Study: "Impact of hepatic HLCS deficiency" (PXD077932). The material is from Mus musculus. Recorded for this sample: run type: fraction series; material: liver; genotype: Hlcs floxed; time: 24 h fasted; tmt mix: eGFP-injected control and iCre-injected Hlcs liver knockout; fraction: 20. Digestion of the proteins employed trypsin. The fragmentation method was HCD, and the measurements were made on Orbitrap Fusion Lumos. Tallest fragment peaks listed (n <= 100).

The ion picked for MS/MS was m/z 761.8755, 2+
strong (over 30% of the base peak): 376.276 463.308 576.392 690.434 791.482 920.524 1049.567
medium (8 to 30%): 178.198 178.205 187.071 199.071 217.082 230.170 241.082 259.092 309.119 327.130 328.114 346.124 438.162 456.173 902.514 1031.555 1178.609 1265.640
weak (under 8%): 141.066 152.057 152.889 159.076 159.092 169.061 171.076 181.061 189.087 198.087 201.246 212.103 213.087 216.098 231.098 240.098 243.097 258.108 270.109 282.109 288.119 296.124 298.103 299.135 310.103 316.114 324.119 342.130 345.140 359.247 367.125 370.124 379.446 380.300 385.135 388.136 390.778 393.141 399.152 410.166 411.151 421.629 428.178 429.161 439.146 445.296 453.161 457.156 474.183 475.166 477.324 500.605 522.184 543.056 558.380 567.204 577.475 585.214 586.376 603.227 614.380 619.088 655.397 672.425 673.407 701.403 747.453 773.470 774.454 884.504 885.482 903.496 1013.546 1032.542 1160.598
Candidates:
1. EGASEEETNLSK[+229.1629] | 0.99
Elemental formula: C59[13C]4H104N15[15N]O27 | Calculated monoisotopic mass: 1521.7361 Da | Backbone bonds with an ion: 10 of 11 | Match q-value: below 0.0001 | Organism: Mus musculus | Residues whose order the peaks leave open: E1-G2
Peak annotations:
159.076,a2
169.061,b2-H2O
187.071,b2
189.087,SE-CO internal
198.087,TN-H2O internal
199.071,SE-H2O internal
213.087,ET-H2O internal
216.098,TN internal
217.082,SE internal
230.170,intact tag
231.098,ET internal
240.098,b3-H2O
241.082,EE-H2O internal
258.108,b3
259.092,EE internal
270.109,ASE-H2O internal
288.119,ASE internal
327.130,b4-H2O
328.114,SEE-H2O internal
345.140,b4
346.124,SEE internal
359.247,y1-NH3
370.124,EEE-H2O internal
376.276,y1
388.136,EEE internal
445.296,y2-H2O
456.173,b5-H2O
463.308,y2
474.183,b5
475.166,SEEE internal
558.380,y3-H2O
576.392,y3
585.214,b6-H2O
603.227,b6
672.425,y4-H2O
673.407,y4-NH3
690.434,y4
773.470,y5-H2O
774.454,y5-NH3
791.482,y5
902.514,y6-H2O
903.496,y6-NH3
920.524,y6
1031.555,y7-H2O
1032.542,y7-NH3
1049.567,y7
1160.598,y8-H2O
1178.609,y8
1265.640,y9